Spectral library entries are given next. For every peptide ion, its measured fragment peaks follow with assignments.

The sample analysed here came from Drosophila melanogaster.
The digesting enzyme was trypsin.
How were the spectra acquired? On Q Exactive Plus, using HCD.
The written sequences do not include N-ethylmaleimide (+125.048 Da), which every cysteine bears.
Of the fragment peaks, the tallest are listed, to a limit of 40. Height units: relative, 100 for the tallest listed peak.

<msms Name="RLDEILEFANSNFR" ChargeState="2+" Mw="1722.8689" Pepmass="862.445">
<mz>120.081 129.102 136.076 137.116 157.108 175.119 185.127 199.181 215.139 215.607 215.732 227.176 243.134 322.188 385.220 466.302 514.262 565.370 678.392 815.386 842.488 845.422 853.435 853.930 855.423 869.471 975.623 976.627 979.987 980.987 1030.520 1087.579 1153.567 1201.620 1210.624 1339.664 1402.688 1403.687 1549.769 1567.782</mz>
<intensity>22 8 14 7 6 18 9 7 6 8 5 8 6 12 56 33 15 8 14 6 6 8 17 100 26 19 18 33 8 15 7 8 6 6 10 38 6 6 8 6</intensity>
<label>"imm(F)" "" "" "" "y1-H2O" "y1" "" "int(IL-CO)" "int(EI-CO)" "" "" "int(IL)" "int(EI)" "y2" "b3" "" "b4" "" "" "" "" "" "p-H2O++" "p-NH3++" "" "b7" "" "" "" "" "" "b9" "" "b10" "y10" "y11" "b12" "b12 13C" "b13" "y13"</label>
</msms>
Confidence: 0.99

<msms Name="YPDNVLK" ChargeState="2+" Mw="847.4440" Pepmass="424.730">
<mz>63.221 63.223 63.225 63.226 63.227 70.066 72.082 74.061 76.154 84.082 86.097 97.241 119.050 120.081 129.103 130.087 136.076 147.044 147.113 185.127 213.087 233.129 260.197 261.124 314.170 327.131 329.146 343.198 398.204 416.216 461.238 473.309 511.289 522.256 539.282 588.336 589.262 685.389</mz>
<intensity>1 7 3 2 1 14 5 1 1 3 6 1 2 1 7 5 100 9 12 1 1 6 3 2 2 3 2 56 4 1 2 4 2 1 3 10 1 30</intensity>
<label>"" "" "" "" "" "imm(P)" "imm(V)" "" "" "imm(K-NH3)" "imm(L/I)" "" "" "" "y1-H2O" "y1-NH3" "imm(Y)" "" "y1" "" "int(PD)" "a2" "y2" "b2" "" "int(PDN)" "int(DNV)" "y6++" "" "p-NH3++" "" "y4" "" "" "int(PDNVL)" "y5" "b5" "y6"</label>
</msms>
Confidence: 0.99

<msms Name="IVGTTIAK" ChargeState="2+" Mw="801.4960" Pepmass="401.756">
<mz>56.050 63.759 65.594 69.071 70.066 72.082 74.061 84.082 86.097 110.072 127.087 129.103 130.087 147.113 175.090 180.102 185.165 197.129 204.135 213.160 218.150 242.114 261.127 299.172 331.234 345.213 355.199 373.209 379.536 392.715 404.250 406.220 426.235 444.246 461.735 512.259 544.260 572.341 590.352 689.420</mz>
<intensity>1 5 2 2 2 14 2 7 100 3 2 9 5 7 1 4 54 1 1 14 8 2 2 1 2 4 2 2 3 1 2 1 2 1 2 3 2 3 35 8</intensity>
<label>"" "" "" "" "" "imm(V)" "imm(T)" "imm(K-NH3)" "imm(L/I)" "" "" "y1-H2O" "y1-NH3" "y1" "" "" "a2" "" "" "b2" "y2" "" "" "" "y3" "y7++" "" "int(GTTI)" "" "" "" "" "" "" "" "" "" "y6-H2O" "y6" "y7"</label>
</msms>
Confidence: 0.98